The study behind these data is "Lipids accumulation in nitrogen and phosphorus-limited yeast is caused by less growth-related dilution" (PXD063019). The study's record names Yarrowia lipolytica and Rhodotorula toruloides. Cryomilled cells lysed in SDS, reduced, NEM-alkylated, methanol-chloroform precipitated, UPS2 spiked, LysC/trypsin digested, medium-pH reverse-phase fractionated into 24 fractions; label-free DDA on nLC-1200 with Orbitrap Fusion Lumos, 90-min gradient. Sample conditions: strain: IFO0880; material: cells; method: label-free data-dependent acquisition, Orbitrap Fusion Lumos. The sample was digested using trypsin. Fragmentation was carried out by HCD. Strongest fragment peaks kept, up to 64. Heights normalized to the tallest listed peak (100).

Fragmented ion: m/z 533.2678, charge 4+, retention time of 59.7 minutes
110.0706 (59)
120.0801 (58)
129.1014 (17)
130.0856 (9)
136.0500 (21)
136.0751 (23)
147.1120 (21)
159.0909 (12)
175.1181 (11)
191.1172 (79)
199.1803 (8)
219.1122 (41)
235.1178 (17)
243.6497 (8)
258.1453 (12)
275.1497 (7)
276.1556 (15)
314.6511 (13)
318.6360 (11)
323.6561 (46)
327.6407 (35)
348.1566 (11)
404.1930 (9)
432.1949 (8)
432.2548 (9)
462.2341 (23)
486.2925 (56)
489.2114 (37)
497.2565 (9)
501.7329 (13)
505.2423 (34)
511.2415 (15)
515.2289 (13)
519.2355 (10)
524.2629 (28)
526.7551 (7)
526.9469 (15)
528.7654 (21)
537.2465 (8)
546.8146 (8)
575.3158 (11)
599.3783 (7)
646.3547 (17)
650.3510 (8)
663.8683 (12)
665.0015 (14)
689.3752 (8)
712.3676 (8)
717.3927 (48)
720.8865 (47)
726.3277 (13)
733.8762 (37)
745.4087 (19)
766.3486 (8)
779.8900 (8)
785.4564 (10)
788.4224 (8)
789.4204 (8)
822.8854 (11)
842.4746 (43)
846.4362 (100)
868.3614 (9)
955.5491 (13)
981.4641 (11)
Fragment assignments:
147.1120 → y1+
276.1556 → y2+
486.2925 → y4+
243.6497 → y4++
599.3783 → y5+
785.4564 → y6+
842.4746 → y7+
955.5491 → y8+
546.8146 → y9++
663.8683 → y11++
720.8865 → y12++
665.0015 → y17+++
235.1178 → b2+
537.2465 → b5+
766.3486 → b13++
511.2415 → b13+++
822.8854 → b14++
129.1014 → y1-H2O+
130.0856 → y1-NH3+
258.1453 → y2-H2O+
712.3676 → y12-NH3++
432.1949 → b4-H2O+
519.2355 → b5-H2O+
528.7654 → precursor-H2O++++
110.0706 → imm H
120.0801 → imm F
159.0909 → imm W
ID: HPQSSH(ox)NSFHLGWLPLEK
Posterior probability: 0.70
Measured neutral mass: 2129.042 Da